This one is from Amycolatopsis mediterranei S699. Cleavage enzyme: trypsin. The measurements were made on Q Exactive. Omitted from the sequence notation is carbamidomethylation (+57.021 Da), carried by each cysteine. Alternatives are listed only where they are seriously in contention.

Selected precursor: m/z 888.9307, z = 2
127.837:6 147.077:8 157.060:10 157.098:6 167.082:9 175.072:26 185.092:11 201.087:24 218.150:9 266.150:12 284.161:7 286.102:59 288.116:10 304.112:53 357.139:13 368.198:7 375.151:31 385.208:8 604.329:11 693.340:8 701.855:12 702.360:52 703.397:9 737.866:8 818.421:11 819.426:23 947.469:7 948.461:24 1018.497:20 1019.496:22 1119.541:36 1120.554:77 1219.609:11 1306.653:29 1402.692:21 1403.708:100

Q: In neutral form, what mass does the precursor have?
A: Take the m/z, subtract 1.00728, multiply what remains by 2, and you get 1775.847 Da.

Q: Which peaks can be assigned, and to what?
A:
a2	147.08
b2-H2O	157.06
int. PS-CO	157.10
int. PS-H2O	167.08
b2	175.07
int. PS	185.09
int. EA	201.09
y2	218.15
int. PSV-H2O	266.15
int. PSV	284.16
b3-H2O	286.10
int. SEA	288.12
b3	304.11
b4-H2O	357.14
b4	375.15
int. PSVT	385.21
y6	604.33
y14-NH3(2+)	693.34
y14(2+)	701.86
y7	703.40
y8	818.42
y9	947.47
y10	1018.50
y10 13C	1019.50
y11	1119.54
y14	1402.69

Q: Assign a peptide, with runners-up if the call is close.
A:
1. SSEAPSVTAEDVTADVAK: 0.99

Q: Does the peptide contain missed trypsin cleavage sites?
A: None.

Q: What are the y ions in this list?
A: y2, y6, y7, y8, y9, y10, y11 and y14.

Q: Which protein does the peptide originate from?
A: HEPN domain-containing protein (RAM_41340, A0A9R0P5T4), residues 120 to 137.

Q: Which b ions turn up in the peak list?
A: b2, b3 and b4.